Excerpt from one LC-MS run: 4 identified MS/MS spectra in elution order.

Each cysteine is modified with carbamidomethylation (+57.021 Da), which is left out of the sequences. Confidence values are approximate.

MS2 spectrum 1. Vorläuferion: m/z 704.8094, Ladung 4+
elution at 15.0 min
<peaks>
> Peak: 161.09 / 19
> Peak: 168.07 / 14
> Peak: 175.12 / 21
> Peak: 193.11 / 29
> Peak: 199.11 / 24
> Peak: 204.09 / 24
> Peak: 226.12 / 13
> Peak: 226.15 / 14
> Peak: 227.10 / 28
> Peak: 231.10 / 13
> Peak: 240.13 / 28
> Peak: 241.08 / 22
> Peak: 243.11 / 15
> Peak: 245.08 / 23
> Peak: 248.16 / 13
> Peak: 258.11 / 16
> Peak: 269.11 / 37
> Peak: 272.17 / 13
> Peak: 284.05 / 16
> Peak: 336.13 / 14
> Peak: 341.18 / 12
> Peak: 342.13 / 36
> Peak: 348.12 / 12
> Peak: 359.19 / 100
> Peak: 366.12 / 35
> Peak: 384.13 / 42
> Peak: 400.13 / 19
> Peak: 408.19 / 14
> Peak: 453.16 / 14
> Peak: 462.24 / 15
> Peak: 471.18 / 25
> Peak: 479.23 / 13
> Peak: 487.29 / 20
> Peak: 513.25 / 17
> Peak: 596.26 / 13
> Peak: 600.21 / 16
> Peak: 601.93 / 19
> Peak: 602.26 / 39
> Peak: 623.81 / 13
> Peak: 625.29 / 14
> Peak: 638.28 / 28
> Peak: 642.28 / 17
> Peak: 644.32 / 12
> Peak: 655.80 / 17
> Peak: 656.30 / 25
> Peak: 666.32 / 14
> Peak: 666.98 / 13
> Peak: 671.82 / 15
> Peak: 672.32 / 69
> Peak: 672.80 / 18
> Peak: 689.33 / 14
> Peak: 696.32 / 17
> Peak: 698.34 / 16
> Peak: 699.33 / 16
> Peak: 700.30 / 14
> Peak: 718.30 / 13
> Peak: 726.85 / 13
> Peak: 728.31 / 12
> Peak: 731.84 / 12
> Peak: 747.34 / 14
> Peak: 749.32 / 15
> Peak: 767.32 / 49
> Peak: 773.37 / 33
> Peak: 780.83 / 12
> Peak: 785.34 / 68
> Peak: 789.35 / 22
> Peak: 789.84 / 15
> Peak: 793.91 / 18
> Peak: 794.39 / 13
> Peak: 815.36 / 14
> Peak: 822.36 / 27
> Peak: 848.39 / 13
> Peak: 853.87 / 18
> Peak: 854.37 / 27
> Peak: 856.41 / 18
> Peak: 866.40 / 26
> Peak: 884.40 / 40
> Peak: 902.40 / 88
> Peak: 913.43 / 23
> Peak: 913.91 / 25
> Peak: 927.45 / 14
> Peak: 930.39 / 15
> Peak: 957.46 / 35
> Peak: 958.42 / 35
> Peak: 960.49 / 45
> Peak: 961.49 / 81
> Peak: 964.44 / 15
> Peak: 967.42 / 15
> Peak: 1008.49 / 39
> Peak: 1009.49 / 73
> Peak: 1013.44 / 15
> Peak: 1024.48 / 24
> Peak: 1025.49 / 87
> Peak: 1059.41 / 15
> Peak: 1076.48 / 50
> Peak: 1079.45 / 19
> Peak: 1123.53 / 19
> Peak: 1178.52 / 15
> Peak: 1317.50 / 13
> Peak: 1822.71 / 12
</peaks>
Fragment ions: 359.19 y3, 487.29 y4, 1076.48 y9, 731.84 y12^2+, 789.35 y13^2+, 853.87 y14^2+, 902.40 y15^2+, 601.93 y15^3+, 656.30 b6, 785.34 b7, 884.40 b8, 1013.44 b9, 341.18 y3-H2O, 856.41 y7-H2O, 780.83 y13-NH3^2+, 958.42 y16-NH3^2+, 638.28 b6-H2O, 767.32 b7-H2O, 866.40 b8-H2O, 700.30 precursor-H2O^4+, 342.13 internal-PED, 471.18 internal-PEDE, 728.31 internal-PEDEEK, 602.26 y15^3+ M+1, 854.37 y14^2+ M+1
Best hit: EGKPEDEVEPEDEEKSDEEEKPDK - 90%
Molecular formula: C115H178N28O54
Explained intensity: 33%
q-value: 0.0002
From protein: Transcription elongation factor A (SII)-like 6 (Tceal6, Q9DB24)
Order not shown by the fragments: E1-D6, E13-K15, S16-E20, P22-K24

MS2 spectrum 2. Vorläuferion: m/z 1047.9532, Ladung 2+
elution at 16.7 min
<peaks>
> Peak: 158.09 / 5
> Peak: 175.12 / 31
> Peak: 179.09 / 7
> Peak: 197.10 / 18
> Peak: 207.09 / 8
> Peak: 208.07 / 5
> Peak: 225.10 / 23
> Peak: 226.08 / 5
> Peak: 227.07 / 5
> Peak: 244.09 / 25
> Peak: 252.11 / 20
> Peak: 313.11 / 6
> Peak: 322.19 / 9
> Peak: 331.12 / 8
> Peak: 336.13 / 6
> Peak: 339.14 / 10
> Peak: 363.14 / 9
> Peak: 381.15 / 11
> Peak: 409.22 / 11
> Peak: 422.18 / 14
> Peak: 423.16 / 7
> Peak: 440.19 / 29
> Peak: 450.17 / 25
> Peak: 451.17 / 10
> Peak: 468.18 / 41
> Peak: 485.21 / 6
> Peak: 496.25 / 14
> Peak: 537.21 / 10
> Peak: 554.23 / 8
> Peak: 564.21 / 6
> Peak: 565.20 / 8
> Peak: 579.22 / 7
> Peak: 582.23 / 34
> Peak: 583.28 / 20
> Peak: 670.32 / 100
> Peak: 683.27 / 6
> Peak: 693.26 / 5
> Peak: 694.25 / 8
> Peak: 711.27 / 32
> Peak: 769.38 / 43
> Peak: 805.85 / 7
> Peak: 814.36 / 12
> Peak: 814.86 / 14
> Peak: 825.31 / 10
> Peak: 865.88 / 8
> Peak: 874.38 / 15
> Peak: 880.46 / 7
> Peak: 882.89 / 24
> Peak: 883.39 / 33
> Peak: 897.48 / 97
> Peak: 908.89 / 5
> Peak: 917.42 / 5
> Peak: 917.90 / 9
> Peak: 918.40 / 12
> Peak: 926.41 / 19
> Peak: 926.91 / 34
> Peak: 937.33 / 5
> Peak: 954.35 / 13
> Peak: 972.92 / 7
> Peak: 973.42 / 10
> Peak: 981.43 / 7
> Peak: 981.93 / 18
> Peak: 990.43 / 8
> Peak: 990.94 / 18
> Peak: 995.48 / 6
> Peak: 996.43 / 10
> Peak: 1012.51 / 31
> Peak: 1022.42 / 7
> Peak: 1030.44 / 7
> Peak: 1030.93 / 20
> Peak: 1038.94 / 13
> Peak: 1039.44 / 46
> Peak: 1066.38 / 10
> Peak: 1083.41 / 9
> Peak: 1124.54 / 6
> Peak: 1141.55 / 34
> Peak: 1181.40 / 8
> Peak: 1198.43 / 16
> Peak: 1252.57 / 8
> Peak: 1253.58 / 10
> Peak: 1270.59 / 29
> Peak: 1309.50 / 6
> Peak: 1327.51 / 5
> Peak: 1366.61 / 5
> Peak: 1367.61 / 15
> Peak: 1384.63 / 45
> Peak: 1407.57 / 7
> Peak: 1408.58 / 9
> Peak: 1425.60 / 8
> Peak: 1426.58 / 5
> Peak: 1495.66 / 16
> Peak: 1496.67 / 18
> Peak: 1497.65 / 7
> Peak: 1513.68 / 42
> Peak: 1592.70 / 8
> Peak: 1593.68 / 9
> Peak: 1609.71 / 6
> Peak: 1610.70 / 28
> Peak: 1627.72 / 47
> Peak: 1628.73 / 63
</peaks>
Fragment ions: 175.12 y1, 322.19 y2, 409.22 y3, 496.25 y4, 583.28 y5, 670.32 y6, 769.38 y7, 897.48 y8, 1012.51 y9, 1141.55 y10, 1270.59 y11, 1384.63 y12, 1513.68 y13, 1627.72 y14, 814.36 y14^2+, 882.89 y15^2+, 926.41 y16^2+, 990.43 y17^2+, 244.09 b2, 331.12 b3, 468.18 b4, 582.23 b5, 711.27 b6, 825.31 b7, 954.35 b8, 1083.41 b9, 1198.43 b10, 158.09 y1-NH3, 880.46 y8-NH3, 995.48 y9-NH3, 1366.61 y12-H2O, 1367.61 y12-NH3, 1495.66 y13-H2O, 1609.71 y14-H2O, 1610.70 y14-NH3, 805.85 y14-NH3^2+, 874.38 y15-NH3^2+, 917.90 y16-NH3^2+, 981.43 y17-H2O^2+, 981.93 y17-NH3^2+, 226.08 b2-H2O, 227.07 b2-NH3, 313.11 b3-H2O, 450.17 b4-H2O, 564.21 b5-H2O, 565.20 b5-NH3, 693.26 b6-H2O, 937.33 b8-NH3, 1066.38 b9-NH3, 1181.40 b10-NH3, 1309.50 b11-NH3, 1407.57 b12-H2O, 440.19 a4, 554.23 a5, 683.27 a6, 1038.94 precursor-H2O^2+, 1039.44 precursor-NH3^2+, 197.10 internal-SH-CO, 207.09 internal-SH-H2O, 225.10 internal-SH, 252.11 internal-HN, 339.14 internal-SHN, 363.14 internal-HNE-H2O, 381.15 internal-HNE, 814.86 y14^2+ M+1, 883.39 y15^2+ M+1, 918.40 y16-NH3^2+ M+1, 926.91 y16^2+ M+1, 1408.58 b12-H2O M+1, 1496.67 y13-H2O M+1, 1628.73 y14 M+1
Best hit: DQSHNENEEDKVSSSSFR - 99%
Molecular formula: C83H127N27O37
Explained intensity: 85%
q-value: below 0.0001
From protein: Bifunctional coenzyme A synthase (Coasy, Q9DBL7)
Order not shown by the fragments: none

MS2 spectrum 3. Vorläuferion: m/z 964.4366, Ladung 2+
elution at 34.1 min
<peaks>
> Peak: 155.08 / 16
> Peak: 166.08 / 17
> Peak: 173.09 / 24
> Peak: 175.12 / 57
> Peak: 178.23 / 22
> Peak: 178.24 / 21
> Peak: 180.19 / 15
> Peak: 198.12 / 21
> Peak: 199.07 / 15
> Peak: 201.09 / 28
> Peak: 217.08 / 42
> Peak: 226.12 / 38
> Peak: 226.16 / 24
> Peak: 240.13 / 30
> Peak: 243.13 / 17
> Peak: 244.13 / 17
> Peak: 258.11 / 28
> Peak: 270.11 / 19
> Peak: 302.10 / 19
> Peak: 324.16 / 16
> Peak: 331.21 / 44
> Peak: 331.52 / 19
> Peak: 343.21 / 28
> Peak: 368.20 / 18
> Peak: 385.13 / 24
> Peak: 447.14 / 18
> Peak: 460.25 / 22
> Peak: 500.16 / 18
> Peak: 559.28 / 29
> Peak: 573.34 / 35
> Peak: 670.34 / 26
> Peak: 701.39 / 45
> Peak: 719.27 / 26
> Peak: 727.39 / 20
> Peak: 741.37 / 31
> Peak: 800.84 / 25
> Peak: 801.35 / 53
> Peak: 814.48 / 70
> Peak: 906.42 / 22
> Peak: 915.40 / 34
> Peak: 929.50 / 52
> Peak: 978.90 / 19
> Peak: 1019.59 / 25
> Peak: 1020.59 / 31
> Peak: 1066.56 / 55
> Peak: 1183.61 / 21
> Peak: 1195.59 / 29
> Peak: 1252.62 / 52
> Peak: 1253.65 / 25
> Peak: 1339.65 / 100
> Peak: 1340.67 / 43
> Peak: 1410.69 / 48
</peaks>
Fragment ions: 175.12 y1, 331.21 y3, 460.25 y4, 573.34 y5, 701.39 y6, 814.48 y7, 929.50 y8, 1066.56 y9, 1252.62 y11, 1339.65 y12, 670.34 y12^2+, 1410.69 y13, 741.37 y14^2+, 217.08 b2, 447.14 b4, 199.07 b2-H2O, 500.16 b5-H2O, 243.13 internal-IE, 258.11 internal-DAA, 302.10 internal-DDA
Best hit: SEDDAASGEHDIQIEGVR - 99%
Molecular formula: C77H122N24O34
Explained intensity: 50%
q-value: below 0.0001
From protein: Synaptic vesicle 2-related protein (Svop, Q8BFT9)
Order not shown by the fragments: S1-E2, G8-E9, G16-V17

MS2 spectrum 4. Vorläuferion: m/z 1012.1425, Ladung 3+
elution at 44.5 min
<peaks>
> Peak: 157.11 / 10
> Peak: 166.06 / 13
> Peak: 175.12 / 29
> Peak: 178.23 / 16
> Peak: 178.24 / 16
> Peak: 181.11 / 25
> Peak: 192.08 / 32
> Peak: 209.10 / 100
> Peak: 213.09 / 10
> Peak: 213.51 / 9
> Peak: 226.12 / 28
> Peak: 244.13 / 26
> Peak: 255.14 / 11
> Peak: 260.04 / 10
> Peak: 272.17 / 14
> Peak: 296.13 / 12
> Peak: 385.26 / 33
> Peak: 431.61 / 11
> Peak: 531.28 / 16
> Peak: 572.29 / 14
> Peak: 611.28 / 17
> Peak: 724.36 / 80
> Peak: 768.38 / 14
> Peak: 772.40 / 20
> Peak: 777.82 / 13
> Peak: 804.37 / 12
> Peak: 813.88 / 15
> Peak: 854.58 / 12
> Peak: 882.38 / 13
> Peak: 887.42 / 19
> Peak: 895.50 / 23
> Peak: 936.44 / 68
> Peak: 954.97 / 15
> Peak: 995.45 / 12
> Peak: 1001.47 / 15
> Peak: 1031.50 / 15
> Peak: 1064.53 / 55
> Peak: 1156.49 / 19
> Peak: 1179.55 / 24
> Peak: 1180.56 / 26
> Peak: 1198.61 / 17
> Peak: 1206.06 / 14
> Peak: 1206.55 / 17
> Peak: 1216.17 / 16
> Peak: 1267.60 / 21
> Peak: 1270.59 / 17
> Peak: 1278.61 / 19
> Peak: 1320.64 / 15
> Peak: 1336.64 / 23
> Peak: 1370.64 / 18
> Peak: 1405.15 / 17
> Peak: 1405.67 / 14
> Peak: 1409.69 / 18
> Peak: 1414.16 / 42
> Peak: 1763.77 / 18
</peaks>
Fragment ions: 175.12 y1, 611.28 y5, 724.36 y6, 936.44 y8, 1064.53 y9, 1179.55 y10, 209.10 b2, 296.13 b3, 1405.15 y24-NH3^2+, 804.37 b14-H2O^2+, 181.11 a2, 1180.56 y10 M+1
Best hit: AHSTVETERLDQEEMVDKPDIGSYER - 90%
Molecular formula: C126H200N36O49S
Explained intensity: 38%
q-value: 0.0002
From protein: DmX-like protein 2 (Dmxl2, Q8BPN8)
Order not shown by the fragments: A1-H2, T4-V16, P19-D20, G22-E25

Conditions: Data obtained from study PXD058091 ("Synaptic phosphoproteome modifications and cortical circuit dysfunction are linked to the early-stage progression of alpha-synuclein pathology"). Taxonomy: Mus musculus. The sample: strain: C57; material: sensorimotor cortex homogenate; treatment: alpha-synuclein preformed fibrils; time: 3 months post-injection; extract: phosphopeptide enrichment (PolyMAC). The enzyme used for digestion was trypsin. Instrument: Orbitrap Fusion Lumos, HCD.